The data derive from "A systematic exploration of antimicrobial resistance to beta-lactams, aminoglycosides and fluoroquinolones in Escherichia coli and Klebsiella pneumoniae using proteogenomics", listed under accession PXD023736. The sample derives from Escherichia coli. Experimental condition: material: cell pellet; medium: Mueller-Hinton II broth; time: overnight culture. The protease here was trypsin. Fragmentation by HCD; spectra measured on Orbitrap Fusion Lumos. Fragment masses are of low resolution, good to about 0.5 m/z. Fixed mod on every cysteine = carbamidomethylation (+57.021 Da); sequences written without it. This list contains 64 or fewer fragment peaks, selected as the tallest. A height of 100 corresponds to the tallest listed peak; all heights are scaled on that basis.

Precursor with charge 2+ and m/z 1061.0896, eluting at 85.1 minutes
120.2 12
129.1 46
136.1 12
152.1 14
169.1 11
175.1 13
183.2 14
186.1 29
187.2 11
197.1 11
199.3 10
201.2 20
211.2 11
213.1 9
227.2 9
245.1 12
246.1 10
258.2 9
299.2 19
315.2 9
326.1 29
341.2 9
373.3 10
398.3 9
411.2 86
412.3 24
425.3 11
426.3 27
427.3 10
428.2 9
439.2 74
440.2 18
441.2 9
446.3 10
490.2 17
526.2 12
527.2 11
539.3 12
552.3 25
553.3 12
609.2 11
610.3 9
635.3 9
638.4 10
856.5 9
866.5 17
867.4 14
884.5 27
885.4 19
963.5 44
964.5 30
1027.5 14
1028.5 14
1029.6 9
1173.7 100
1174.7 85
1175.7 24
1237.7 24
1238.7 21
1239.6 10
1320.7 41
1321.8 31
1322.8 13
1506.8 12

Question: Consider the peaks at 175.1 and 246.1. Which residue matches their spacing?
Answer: They sit 71.0 apart, and that matches alanine (A) (residue mass 71.0).

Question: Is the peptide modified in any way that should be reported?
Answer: Yes, it has cyclisation to pyroglutamate on the N-terminus and oxidation on M17.

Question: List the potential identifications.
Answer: (-17.03)-QVDILGKFPLPVEVIPM(+15.99)AR, high

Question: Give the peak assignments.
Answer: y1 (175.1), y2 (246.1), y4 (490.2), y9 (1027.5), y11 (1237.7), b2 (211.2), b3 (326.1), b4 (439.2), b5 (552.3), b6 (609.2), b8 (884.5), b8-H2O (866.5), b9-H2O (963.5), b11-H2O (1173.7), a2 (183.2), a4 (411.2), a8 (856.5), Imm-F (120.2), b4 isotope (440.2), b5 isotope (553.3), b8 isotope (885.4), b11-H2O isotope (1174.7), y11 isotope (1238.7)